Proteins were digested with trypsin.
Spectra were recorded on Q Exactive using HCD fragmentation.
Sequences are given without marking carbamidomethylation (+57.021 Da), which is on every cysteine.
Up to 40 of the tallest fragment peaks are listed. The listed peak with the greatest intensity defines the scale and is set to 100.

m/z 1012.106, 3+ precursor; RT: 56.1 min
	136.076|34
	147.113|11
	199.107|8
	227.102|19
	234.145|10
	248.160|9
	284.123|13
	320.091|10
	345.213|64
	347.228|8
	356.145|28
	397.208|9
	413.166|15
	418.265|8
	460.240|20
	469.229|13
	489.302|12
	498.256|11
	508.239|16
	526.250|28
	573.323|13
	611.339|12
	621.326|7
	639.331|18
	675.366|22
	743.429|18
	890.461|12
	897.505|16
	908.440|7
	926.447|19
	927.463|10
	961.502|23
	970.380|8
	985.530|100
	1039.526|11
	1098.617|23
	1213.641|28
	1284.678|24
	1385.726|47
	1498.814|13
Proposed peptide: AGEGSYGYNAYSEEYGDM[Oxidation]IAM[Oxidation]GILDPTK
Reliability: 90%
Next best: none in contention
Modifications: oxidation on M18 and oxidation on M21; Chemical formula: C131H192N30O49S2; Explained intensity: 31%; Cleavages seen: 9 of 27; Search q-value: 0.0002; Neutral mass: 3033.296 Da
Interpreted peaks: 136.076 = imm. Y, 147.113 = y1, 248.160 = y2, 320.091 = int(GDM[Oxidation]), 345.213 = y3, 460.240 = y4, 573.323 = y5, 743.429 = y7, 890.461 = y8, 897.505 = y9-CH4SO, 961.502 = y9, 970.380 = b10